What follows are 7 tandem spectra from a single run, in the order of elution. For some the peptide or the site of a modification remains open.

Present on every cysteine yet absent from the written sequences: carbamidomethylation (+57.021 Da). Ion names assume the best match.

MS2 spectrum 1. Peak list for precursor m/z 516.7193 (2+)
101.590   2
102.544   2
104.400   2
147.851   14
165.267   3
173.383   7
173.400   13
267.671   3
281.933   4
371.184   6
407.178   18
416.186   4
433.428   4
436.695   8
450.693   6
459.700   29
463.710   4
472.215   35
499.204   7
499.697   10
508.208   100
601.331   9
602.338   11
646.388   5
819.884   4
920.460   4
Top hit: no confident match
Precursor neutral mass: 1031.424 Da

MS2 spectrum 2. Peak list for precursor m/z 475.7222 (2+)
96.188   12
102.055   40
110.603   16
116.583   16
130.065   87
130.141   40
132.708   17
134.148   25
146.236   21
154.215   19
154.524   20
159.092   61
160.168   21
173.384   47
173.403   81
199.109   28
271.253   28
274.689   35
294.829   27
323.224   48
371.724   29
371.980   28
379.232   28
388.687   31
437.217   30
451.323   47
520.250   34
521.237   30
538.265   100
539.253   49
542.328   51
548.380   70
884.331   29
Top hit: no peptide assigned
Precursor neutral mass: 949.430 Da

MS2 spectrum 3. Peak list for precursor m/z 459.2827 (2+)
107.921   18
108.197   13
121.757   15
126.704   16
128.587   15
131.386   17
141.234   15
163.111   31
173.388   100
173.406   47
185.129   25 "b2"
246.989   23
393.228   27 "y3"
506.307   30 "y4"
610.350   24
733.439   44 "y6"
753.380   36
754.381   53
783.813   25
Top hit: LANLLFAR (more likely than not, 70%)
Precursor neutral mass: 916.551 Da

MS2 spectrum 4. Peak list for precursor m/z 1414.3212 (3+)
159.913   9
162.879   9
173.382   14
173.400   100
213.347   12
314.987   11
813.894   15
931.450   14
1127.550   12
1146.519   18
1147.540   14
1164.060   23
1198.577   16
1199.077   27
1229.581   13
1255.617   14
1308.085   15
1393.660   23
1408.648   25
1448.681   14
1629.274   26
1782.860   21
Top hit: none found
Precursor neutral mass: 4239.942 Da

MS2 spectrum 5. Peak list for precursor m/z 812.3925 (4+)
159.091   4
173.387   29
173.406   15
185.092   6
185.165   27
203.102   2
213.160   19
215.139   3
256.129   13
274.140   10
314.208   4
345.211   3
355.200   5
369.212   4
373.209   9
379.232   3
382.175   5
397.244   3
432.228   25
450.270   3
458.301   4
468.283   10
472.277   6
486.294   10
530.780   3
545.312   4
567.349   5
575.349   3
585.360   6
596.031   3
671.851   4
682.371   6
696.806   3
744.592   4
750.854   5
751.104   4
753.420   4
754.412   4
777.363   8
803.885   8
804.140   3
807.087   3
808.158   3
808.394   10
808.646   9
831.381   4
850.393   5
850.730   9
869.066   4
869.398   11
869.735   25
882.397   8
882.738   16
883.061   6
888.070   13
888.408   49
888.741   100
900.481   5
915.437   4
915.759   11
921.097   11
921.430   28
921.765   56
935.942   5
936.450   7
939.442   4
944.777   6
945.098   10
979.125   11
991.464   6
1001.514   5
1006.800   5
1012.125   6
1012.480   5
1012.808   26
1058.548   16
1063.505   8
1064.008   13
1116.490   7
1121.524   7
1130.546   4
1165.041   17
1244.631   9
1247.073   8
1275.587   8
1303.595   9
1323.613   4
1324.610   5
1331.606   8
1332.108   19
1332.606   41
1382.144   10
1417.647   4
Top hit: unknown
Precursor neutral mass: 3245.541 Da

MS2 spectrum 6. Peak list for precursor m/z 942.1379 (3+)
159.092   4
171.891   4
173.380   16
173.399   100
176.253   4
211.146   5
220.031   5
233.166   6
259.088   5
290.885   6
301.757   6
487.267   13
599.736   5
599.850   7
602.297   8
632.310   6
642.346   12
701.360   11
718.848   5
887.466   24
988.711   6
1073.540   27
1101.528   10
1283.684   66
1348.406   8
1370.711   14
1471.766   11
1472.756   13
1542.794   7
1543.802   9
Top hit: unassigned
Precursor neutral mass: 2823.392 Da
Seems to contain ions of: FLNAQAGDLSTYATSPIWSVVDGPWK/3 at m/z 941.80, with y4 487.27, y5 602.30, y6 701.36, y8 887.47, y9 1073.54, y11 1283.68, y12 1370.71, y13 1471.77, y14 1542.79

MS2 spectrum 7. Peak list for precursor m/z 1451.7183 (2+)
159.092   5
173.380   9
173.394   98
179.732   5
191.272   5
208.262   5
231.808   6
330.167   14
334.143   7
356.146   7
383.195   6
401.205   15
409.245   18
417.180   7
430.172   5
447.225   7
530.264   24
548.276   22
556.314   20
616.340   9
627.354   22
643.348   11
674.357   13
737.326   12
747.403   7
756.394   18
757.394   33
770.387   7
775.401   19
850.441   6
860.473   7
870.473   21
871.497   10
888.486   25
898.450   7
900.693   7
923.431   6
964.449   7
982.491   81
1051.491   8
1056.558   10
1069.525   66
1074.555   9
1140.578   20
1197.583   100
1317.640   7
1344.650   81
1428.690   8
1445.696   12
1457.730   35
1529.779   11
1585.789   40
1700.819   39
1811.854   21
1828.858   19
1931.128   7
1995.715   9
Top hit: unidentified
Precursor neutral mass: 2901.422 Da

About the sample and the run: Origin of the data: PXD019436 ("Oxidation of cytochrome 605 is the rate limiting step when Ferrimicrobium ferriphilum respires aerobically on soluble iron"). Organism of origin: Ferrimicrobium acidiphilum DSM 19497. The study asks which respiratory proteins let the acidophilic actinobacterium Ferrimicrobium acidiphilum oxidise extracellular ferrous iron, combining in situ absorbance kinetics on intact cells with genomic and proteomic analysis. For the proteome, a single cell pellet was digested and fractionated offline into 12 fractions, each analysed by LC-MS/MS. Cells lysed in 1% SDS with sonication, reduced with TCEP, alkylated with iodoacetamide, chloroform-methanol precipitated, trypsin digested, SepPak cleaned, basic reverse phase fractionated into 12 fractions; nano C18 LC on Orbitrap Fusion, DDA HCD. Recorded for this sample: run type: fraction series; strain: DSM 19497; material: cells; fraction: basic reverse phase fraction 05. Protease for the digest: trypsin. MS/MS on Orbitrap Fusion, fragmentation by HCD.